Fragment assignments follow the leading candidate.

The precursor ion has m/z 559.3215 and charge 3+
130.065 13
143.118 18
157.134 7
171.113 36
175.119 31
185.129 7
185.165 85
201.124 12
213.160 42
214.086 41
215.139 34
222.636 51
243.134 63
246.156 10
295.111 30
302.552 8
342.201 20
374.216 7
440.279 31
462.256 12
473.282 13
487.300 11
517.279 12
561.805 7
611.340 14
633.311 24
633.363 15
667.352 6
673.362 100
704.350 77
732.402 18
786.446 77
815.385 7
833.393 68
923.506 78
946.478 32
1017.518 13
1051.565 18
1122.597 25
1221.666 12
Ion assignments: 175.119 y1; 673.362 y6; 786.446 y7; 923.506 y8; 462.256 y8^2; 1051.565 y9; 1122.597 y10; 561.805 y10^2; 1221.666 y11; 611.340 y11^2; 732.402 y13^2; 213.160 b2; 517.279 y9-18^2; 667.352 y12-17^2; 185.165 a2; 143.118 int. VA-28; 171.113 int. VA; 215.139 int. LE-28; 243.134 int. LE; 342.201 int. VLE
Suggested sequence: LVLEVAQHLGE[+57.0215]GVVR (0.35)
Neutral mass: 1674.943 Da

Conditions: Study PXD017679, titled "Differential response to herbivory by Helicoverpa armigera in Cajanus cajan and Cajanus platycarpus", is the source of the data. The sample derives from Cajanus cajan. Conditions of this sample: material: leaf. Protease for the digest: trypsin. For these measurements the instrument was Q Exactive HF.